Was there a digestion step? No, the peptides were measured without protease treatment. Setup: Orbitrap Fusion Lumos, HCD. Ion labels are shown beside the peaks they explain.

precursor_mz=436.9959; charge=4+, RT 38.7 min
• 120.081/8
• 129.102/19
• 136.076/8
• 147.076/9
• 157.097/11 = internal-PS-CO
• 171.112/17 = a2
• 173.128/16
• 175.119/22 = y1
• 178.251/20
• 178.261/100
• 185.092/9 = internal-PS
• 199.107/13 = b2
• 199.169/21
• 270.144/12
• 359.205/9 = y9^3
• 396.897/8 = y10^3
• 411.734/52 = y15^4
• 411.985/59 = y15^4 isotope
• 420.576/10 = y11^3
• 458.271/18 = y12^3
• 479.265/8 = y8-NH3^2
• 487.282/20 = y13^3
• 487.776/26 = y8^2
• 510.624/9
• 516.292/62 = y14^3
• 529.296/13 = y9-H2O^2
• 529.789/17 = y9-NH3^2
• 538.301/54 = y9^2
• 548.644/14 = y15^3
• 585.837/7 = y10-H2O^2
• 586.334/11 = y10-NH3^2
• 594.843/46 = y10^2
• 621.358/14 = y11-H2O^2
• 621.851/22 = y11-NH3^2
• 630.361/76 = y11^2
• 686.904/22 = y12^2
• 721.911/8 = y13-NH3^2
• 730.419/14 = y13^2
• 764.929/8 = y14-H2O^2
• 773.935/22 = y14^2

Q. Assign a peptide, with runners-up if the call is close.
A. TPSSLALTSASRIRER
Chance of being right: 0.99